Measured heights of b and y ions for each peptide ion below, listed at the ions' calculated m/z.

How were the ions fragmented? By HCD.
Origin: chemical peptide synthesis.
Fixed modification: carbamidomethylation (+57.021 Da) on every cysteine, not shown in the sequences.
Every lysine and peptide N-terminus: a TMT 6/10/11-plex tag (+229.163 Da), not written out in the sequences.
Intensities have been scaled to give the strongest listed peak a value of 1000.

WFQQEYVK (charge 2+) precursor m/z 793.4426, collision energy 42
376.2757 / 950 (y1)
416.2495 / 1000 (b1)
475.3441 / 340 (y2)
563.3179 / 410 (b2)
638.4075 / 270 (y3)
691.3765 / 310 (b3)
767.4501 / 120 (y4)
819.4351 / 200 (b4)
895.5087 / 60 (y5)
948.4777 / 240 (b5)
1023.5672 / 30 (y6)
1111.5410 / 80 (b6)
1170.6356 / 50 (y7)
1210.6094 / 20 (b7)

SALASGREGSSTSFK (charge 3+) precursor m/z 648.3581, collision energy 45
317.2022 / 590 (b1)
376.2757 / 930 (y1)
388.2393 / 940 (b2)
436.7612 / 110 (b7^2)
471.7583 / 20 (y7^2)
501.3234 / 1000 (b3)
523.3442 / 500 (y2)
572.3605 / 870 (b4)
610.3762 / 560 (y3)
642.8409 / 20 (y10^2)
659.3926 / 340 (b5)
710.8651 / 50 (b13^2)
711.4238 / 270 (y4)
716.4140 / 220 (b6)
721.8755 / 60 (y12^2)
778.4175 / 90 (y13^2)
784.3993 / 60 (b14^2)
798.4559 / 250 (y5)
813.9361 / 60 (y14^2)
885.4879 / 150 (y6)
942.5094 / 230 (y7)
1071.5520 / 100 (y8)

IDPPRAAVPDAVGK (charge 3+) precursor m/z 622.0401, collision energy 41
343.2543 / 110 (b1)
376.2757 / 90 (y1)
404.7476 / 20 (b5^2)
408.2448 / 20 (y6^2)
433.2972 / 220 (y2)
458.2812 / 1000 (b2)
475.7847 / 30 (b7^2)
493.2976 / 30 (y8^2)
525.3189 / 10 (b8^2)
532.3656 / 60 (y3)
555.3340 / 40 (b3)
603.4027 / 220 (y4)
606.8668 / 40 (y10^2)
631.3588 / 90 (b10^2)
655.3931 / 20 (y11^2)
666.8773 / 20 (b11^2)
703.9195 / 540 (y12^2)
718.4297 / 40 (y5)
815.4824 / 160 (y6)
914.5508 / 10 (y7)
985.5880 / 10 (y8)
1056.6251 / 20 (y9)

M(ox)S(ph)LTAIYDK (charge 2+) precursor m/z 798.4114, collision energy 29
376.2757 / 1000 (y1)
377.2056 / 180 (b1)
491.3027 / 130 (y2)
544.2040 / 70 (b2)
654.3660 / 320 (y3)
767.4501 / 230 (y4)
829.3728 / 50 (b5)
838.4872 / 290 (y5)
939.5349 / 290 (y6)
942.4569 / 80 (b6)
1052.6189 / 230 (y7)
1105.5203 / 40 (b7)
1219.6173 / 50 (y8)
1220.5471 / 140 (b8)

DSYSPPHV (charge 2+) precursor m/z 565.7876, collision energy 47
255.1452 / 200 (y2)
345.1971 / 190 (b1)
350.1767 / 40 (y6^2)
352.1979 / 100 (y3)
432.2292 / 410 (b2)
449.2507 / 60 (y4)
595.2925 / 610 (b3)
682.3245 / 1000 (b4)

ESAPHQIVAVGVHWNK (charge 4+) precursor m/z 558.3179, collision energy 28
338.7026 / 30 (y3^2)
359.2128 / 20 (b1)
376.2004 / 430 (b5^2)
376.2757 / 90 (y1)
407.2321 / 290 (y4^2)
440.2297 / 970 (b6^2)
446.2448 / 20 (b2)
456.7663 / 30 (y5^2)
485.2770 / 140 (y6^2)
490.3187 / 360 (y2)
493.9593 / 20 (y11^3)
496.7718 / 360 (b7^2)
517.2819 / 340 (b3)
518.9578 / 260 (b13^3)
534.8112 / 130 (y7^2)
539.6456 / 20 (y12^3)
546.3060 / 220 (b8^2)
570.3298 / 330 (y8^2)
571.9965 / 90 (y13^3)
580.9843 / 80 (b14^3)
581.8245 / 200 (b9^2)
614.3347 / 120 (b4)
618.9986 / 30 (b15^3)
619.8640 / 670 (y9^2)
631.3588 / 80 (b10^2)
659.8694 / 340 (b11^2)
676.3979 / 1000 (y3)
709.4037 / 140 (b12^2)
740.4353 / 270 (y11^2)
751.3936 / 200 (b5)
777.9331 / 60 (b13^2)
808.9648 / 30 (y12^2)
813.4569 / 90 (y4)
969.5468 / 40 (y6)
1139.6523 / 10 (y8)

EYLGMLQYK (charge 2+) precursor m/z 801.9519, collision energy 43
359.2128 / 1000 (b1)
376.2757 / 340 (y1)
522.2761 / 420 (b2)
539.3391 / 200 (y2)
635.3602 / 170 (b3)
667.3976 / 90 (y3)
692.3817 / 370 (b4)
780.4817 / 50 (y4)
823.4221 / 170 (b5)
911.5222 / 10 (y5)
936.5062 / 50 (b6)
968.5436 / 40 (y6)
1064.5648 / 30 (b7)
1081.6277 / 10 (y7)

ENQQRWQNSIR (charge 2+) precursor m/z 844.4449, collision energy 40
175.1190 / 1000 (y1)
288.2030 / 110 (y2)
359.2128 / 310 (b1)
375.2350 / 120 (y3)
443.2406 / 100 (b5^2)
473.2557 / 200 (b2)
489.2780 / 80 (y4)
544.2914 / 40 (y8^2)
600.3096 / 120 (b7^2)
601.3143 / 260 (b3)
608.3207 / 40 (y9^2)
617.3365 / 100 (y5)
657.3311 / 180 (b8^2)
665.3422 / 230 (y10^2)
700.8470 / 210 (b9^2)
729.3729 / 200 (b4)
757.3891 / 120 (b10^2)
803.4158 / 270 (y6)
885.4740 / 100 (b5)
1199.6119 / 90 (b7)
1313.6548 / 150 (b8)
1400.6869 / 60 (b9)
1513.7709 / 280 (b10)

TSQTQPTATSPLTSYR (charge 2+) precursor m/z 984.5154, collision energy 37
175.1190 / 340 (y1)
331.2179 / 380 (b1)
338.1823 / 90 (y2)
418.2499 / 310 (b2)
425.2143 / 110 (y3)
526.2620 / 100 (y4)
546.3085 / 520 (b3)
639.3461 / 30 (y5)
647.3562 / 450 (b4)
736.3988 / 260 (y6)
775.4147 / 900 (b5)
823.4308 / 180 (y7)
872.4675 / 30 (b6)
924.4785 / 140 (y8)
973.5152 / 110 (b7)
995.5156 / 140 (y9)
1044.5522 / 130 (b8)
1096.5634 / 100 (y10)
1145.6000 / 120 (b9)
1193.6161 / 1000 (y11)
1232.6320 / 130 (b10)
1321.6747 / 170 (y12)
1422.7223 / 220 (y13)
1442.7688 / 20 (b12)
1550.7809 / 70 (y14)
1637.8130 / 140 (y15)

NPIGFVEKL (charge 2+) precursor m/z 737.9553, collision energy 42
344.2131 / 1000 (b1)
441.2659 / 230 (b2)
461.2840 / 10 (y6^2)
489.3598 / 270 (y2)
554.3500 / 140 (b3)
611.3714 / 140 (b4)
618.4024 / 210 (y3)
672.4080 / 20 (b8^2)
717.4708 / 130 (y4)
758.4398 / 130 (b5)
857.5082 / 60 (b6)
864.5392 / 60 (y5)
921.5607 / 250 (y6)
986.5508 / 50 (b7)
1034.6448 / 30 (y7)
1131.6975 / 190 (y8)

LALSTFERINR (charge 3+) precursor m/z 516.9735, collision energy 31
175.1190 / 840 (y1)
279.6772 / 1000 (y4^2)
289.1619 / 170 (y2)
343.2543 / 240 (b1)
344.1985 / 70 (y5^2)
402.2459 / 310 (y3)
414.2914 / 510 (b2)
417.7327 / 70 (y6^2)
468.2565 / 60 (y7^2)
511.7725 / 70 (y8^2)
527.3754 / 480 (b3)
568.3146 / 100 (y9^2)
574.3373 / 310 (b8^2)
603.8331 / 480 (y10^2)
614.4075 / 410 (b4)
630.8793 / 100 (b9^2)
687.3896 / 120 (y5)
687.9008 / 850 (b10^2)
715.4551 / 440 (b5)
862.5236 / 90 (b6)
991.5662 / 210 (b7)
1022.5378 / 20 (y8)

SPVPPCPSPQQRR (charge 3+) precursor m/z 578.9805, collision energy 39
175.1190 / 150 (y1)
317.2022 / 210 (b1)
331.2201 / 10 (y2)
342.6986 / 60 (y5^2)
414.2550 / 20 (b2)
434.7410 / 130 (y7^2)
513.3234 / 1000 (b3)
514.7563 / 20 (y8^2)
563.2827 / 60 (y9^2)
610.3762 / 10 (b4)
611.8091 / 370 (y10^2)
661.3433 / 10 (y11^2)
684.3900 / 60 (y5)
709.8697 / 160 (y12^2)
771.4220 / 10 (y6)
780.9113 / 50 (b12^2)
867.4596 / 50 (b6)
868.4748 / 90 (y7)
1028.5054 / 10 (y8)
1125.5582 / 20 (y9)
1222.6110 / 10 (y10)